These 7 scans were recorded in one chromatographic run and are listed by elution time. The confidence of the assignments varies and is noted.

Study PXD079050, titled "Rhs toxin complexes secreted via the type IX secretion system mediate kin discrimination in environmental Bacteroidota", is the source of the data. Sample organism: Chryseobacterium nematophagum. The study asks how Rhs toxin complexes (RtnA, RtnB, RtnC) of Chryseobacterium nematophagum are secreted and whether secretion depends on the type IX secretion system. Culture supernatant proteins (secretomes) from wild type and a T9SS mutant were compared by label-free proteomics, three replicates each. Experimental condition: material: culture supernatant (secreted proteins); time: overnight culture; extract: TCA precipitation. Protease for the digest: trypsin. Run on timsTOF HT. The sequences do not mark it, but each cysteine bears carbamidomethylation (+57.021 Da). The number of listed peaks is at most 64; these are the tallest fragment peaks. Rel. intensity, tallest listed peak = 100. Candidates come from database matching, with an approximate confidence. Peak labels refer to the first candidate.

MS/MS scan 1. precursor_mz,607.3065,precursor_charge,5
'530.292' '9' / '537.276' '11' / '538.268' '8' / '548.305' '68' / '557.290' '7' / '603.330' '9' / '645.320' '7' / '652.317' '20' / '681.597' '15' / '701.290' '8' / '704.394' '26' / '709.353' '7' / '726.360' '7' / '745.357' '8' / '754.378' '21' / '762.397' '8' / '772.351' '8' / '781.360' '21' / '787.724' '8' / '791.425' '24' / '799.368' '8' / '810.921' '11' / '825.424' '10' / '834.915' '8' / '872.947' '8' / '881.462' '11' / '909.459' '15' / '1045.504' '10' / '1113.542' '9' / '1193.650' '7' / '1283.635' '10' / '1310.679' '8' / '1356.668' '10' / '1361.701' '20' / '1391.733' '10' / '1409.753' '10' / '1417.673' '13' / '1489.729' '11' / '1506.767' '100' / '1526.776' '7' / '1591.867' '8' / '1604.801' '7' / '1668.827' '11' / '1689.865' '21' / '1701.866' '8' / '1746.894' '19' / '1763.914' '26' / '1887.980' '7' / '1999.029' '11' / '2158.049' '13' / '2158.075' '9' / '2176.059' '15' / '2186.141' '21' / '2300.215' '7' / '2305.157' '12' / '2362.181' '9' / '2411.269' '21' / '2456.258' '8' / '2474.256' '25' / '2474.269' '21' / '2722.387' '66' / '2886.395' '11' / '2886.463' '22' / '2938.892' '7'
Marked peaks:
| m/z | ion |
|---|---|
| 538.268 | y_4 |
| 652.317 | y_5 |
| 781.360 | y_6 |
| 909.459 | y_7 |
| 1417.673 | y_11 |
| 709.353 | y_11(2+) |
| 2176.059 | y_17 |
| 787.724 | y_19(3+) |
| 2474.256 | y_20 |
| 825.424 | y_20(3+) |
| 2722.387 | y_22 |
| 1361.701 | y_22(2+) |
| 2158.049 | y_17-H2O |
| 2456.258 | y_20-H2O |
| 1356.668 | b_22-NH3(2+) |
Match: FYTFLGKEEIHHLIEEHKENPHER (confidence 0.90)
Explained intensity: 27%
Cleavages seen: 9 of 23
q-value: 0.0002
Organism: Chryseobacterium nematophagum
Stretches of unproven order: F1-Y2, T3-F4, G6-K7, E8-L13, I14-H17, P21-R24

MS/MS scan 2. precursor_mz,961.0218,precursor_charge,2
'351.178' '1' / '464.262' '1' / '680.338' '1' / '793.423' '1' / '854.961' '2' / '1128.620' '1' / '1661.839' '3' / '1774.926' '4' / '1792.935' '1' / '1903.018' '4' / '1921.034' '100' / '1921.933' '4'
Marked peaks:
| m/z | ion |
|---|---|
| 1128.620 | y_9 |
| 351.178 | b_3 |
| 464.262 | b_4 |
| 680.338 | b_6 |
| 793.423 | b_7 |
| 1661.839 | b_14 |
| 1774.926 | b_15 |
| 1921.034 | parent |
Match: NVHLSEIHELRDFAIK (confidence 0.90)
Explained intensity: 91%
Cleavages seen: 6 of 15
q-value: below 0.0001
Organism: Chryseobacterium nematophagum
Stretches of unproven order: N1-H3, S5-E6, H8-A14

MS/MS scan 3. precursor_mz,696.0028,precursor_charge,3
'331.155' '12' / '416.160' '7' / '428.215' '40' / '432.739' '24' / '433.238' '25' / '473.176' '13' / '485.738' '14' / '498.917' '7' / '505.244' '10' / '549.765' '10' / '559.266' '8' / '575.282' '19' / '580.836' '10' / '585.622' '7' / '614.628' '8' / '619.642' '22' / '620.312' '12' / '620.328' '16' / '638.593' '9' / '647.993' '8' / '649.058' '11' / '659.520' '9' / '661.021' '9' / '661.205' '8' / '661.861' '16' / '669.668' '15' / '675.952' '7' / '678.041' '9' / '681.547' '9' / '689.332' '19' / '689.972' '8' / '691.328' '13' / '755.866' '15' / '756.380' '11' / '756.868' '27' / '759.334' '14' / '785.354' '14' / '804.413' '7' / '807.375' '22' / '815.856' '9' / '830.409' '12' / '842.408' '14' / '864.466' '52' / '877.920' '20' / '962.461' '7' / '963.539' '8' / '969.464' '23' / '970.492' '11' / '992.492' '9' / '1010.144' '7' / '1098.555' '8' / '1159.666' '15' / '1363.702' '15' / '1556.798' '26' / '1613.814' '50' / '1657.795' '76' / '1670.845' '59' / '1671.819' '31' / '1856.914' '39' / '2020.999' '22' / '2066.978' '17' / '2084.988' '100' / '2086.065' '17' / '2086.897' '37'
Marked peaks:
| m/z | ion |
|---|---|
| 864.466 | y_8 |
| 432.739 | y_8(2+) |
| 963.539 | y_9 |
| 1159.666 | y_11 |
| 661.861 | y_12(2+) |
| 1556.798 | y_14 |
| 1613.814 | y_15 |
| 1670.845 | y_16 |
| 1856.914 | y_17 |
| 619.642 | y_17(3+) |
| 416.160 | b_3 |
| 473.176 | b_4 |
| 433.238 | y_8(2+) iso1 |
Match: NDWGGSM[+15.9949]YPVVPGHEIVGR (confidence 0.90)
Explained intensity: 29%
Cleavages seen: 8 of 18
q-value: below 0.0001
Stretches of unproven order: N1-D2, S6-M7, P9-V10, P12-R19

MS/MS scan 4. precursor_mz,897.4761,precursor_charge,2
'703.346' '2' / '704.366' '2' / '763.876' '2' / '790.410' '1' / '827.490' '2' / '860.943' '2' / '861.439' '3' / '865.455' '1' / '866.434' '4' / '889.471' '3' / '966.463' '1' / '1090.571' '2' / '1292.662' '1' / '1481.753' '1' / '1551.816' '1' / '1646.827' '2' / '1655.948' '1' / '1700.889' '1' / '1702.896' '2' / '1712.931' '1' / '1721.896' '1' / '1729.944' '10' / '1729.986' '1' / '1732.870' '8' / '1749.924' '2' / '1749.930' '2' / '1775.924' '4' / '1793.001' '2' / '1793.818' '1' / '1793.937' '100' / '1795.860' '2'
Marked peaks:
| m/z | ion |
|---|---|
| 1090.571 | y_9 |
| 704.366 | b_6 |
| 966.463 | b_8 |
| 1793.937 | parent |
Match: M[+15.9949]TLDKVFDKVEDPIK (confidence 0.60)

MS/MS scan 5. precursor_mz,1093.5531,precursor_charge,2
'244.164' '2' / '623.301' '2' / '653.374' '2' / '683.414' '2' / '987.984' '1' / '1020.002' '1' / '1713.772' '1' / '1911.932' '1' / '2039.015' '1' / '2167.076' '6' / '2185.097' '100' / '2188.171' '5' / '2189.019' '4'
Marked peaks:
| m/z | ion |
|---|---|
| 244.164 | y_2 |
| 623.301 | y_5 |
| 683.414 | b_6 |
Match: VILNKDFQQWGAYTYDPK (confidence 0.60)

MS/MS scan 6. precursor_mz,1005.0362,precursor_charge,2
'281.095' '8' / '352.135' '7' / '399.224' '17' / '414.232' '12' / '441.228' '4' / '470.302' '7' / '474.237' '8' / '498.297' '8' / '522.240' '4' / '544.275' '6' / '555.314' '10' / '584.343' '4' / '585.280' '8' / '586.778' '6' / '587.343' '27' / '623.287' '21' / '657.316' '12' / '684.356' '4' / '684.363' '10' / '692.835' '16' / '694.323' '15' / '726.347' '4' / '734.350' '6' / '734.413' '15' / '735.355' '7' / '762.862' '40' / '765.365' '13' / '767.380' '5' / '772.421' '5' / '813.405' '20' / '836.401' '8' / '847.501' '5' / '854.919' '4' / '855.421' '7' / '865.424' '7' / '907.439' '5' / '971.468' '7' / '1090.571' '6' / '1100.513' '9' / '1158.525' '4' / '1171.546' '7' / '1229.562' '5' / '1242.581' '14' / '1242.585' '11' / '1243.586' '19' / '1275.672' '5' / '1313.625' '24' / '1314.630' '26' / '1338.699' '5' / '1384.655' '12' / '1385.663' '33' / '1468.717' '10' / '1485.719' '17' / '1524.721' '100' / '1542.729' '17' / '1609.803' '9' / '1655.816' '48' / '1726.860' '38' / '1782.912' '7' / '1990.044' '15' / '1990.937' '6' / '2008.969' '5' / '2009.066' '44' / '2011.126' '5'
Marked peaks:
| m/z | ion |
|---|---|
| 587.343 | y_5 |
| 734.413 | y_6 |
| 847.501 | y_7 |
| 1090.571 | y_9 |
| 1338.699 | y_11 |
| 1782.912 | y_16 |
| 584.343 | b_6 |
| 772.421 | b_8 |
| 1275.672 | b_12 |
| 2009.066 | parent |
Match: LLAANTSTFENLFPTIEK (confidence 0.90)
Explained intensity: 14%
Cleavages seen: 8 of 17
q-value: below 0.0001
Organism: Chryseobacterium nematophagum
Stretches of unproven order: A3-T6, E10-N11, P14-K18

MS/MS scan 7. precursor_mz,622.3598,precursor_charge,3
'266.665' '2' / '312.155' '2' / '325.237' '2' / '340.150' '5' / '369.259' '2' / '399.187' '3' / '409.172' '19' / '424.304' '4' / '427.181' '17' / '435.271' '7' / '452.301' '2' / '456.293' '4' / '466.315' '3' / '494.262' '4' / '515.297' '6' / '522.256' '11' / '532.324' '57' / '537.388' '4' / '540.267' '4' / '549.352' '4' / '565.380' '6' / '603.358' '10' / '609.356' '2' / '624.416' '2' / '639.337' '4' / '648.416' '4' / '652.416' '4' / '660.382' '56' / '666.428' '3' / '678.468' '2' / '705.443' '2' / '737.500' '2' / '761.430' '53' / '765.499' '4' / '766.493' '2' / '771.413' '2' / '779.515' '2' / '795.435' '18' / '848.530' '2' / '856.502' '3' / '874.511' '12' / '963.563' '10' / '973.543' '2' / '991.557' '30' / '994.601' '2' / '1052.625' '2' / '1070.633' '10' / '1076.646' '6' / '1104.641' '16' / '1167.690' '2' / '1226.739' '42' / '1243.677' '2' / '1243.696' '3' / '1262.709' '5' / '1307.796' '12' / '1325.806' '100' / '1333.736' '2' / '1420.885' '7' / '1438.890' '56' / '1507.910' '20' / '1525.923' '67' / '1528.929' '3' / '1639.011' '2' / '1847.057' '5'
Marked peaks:
| m/z | ion |
|---|---|
| 973.543 | y_8 |
| 991.557 | b_9 |
| 1104.641 | b_10 |
| 963.563 | a_9 |
| 1076.646 | a_10 |
Match: GLLYVSKMVIPTMKER (confidence 0.55); or YLNELRINFVITELK (confidence 0.05)